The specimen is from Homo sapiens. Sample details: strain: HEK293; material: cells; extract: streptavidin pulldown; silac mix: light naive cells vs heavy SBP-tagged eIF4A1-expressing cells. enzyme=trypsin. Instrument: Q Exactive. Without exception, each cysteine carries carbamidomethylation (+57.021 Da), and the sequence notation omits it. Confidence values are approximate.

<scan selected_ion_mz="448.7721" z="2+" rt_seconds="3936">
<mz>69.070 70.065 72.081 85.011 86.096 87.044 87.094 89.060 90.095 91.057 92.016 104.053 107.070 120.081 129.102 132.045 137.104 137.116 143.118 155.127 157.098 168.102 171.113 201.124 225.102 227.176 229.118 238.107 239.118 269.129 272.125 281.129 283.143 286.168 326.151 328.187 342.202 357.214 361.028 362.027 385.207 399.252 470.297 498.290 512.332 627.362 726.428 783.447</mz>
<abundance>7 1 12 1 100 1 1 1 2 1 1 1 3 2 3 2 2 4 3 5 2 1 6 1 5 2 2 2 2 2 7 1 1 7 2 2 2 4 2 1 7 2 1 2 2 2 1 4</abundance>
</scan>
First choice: IGVDLIMK(+8.01)
Confidence: near certain, 99%
Runners-up: -
PTMs: a heavy SILAC label on K8
Mass error: +0.5 ppm
Intensity explained: 80%
Bond coverage: 7 of 7
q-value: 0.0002
Source protein: Eukaryotic translation initiation factor 3 subunit F (EIF3F, O00303)
Location: 247-254
Taxon: Homo sapiens
Residues whose order the peaks leave open: none
Fragment matches:
72.081,V immonium
86.096,L/I immonium
104.053,M immonium
129.102,int GV-CO
137.116,y1-H2O
143.118,a2
155.127,y1
157.098,int GV
171.113,b2
201.124,int DL-CO
227.176,int LI
229.118,int DL
272.125,int GVD
286.168,y2
328.187,int VDL
342.202,int DLI
357.214,a4
385.207,b4
399.252,y3
470.297,a5
498.290,b5
512.332,y4
627.362,y5
726.428,y6
783.447,y7